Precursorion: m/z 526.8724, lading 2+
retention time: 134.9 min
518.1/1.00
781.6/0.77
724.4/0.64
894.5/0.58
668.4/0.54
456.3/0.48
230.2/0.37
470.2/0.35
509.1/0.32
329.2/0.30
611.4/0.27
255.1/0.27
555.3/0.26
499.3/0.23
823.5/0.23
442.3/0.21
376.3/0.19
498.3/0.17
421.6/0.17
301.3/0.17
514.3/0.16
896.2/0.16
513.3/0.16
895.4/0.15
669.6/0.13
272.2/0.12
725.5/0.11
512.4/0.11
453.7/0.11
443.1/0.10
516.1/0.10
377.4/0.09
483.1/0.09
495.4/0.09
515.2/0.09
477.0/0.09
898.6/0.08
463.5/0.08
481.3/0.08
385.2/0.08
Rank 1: (tmt)-VLLLLPR, 75%; (tmt)-VILILPR, 10%; (tmt)-VILLLPR, 10%
What each peak is (top candidate):
y2-NH3 255.1
y2 272.2
a1 301.3
b1 329.2
y3 385.2
b2 442.3
y4-NH3 481.3
y4 498.3
precursor-H2O^2+ 518.1
b3 555.3
y5 611.4
b4 668.4
b4 M+1 669.6
y6 724.4
y6 M+1 725.5
b5 781.6

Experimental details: The sample derives from Homo sapiens. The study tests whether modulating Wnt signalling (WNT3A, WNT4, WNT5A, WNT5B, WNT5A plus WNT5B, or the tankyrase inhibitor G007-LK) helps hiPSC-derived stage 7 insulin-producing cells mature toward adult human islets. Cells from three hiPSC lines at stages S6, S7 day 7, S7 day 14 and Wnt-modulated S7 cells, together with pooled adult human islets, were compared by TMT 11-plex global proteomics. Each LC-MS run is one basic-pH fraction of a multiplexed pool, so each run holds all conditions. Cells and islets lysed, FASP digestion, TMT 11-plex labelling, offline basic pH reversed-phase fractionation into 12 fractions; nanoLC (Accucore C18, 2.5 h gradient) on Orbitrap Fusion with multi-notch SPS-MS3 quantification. The sample: run type: fraction series; material: hiPSC-derived pancreatic endocrine cells and adult pancreatic islets (mixed in TMT pool); extract: basic pH reversed-phase peptide fraction. Digestion enzyme: trypsin. Fragmentation by CID; spectra measured on Orbitrap Fusion. Low-resolution MS/MS; allow 0.5 m/z on fragment masses.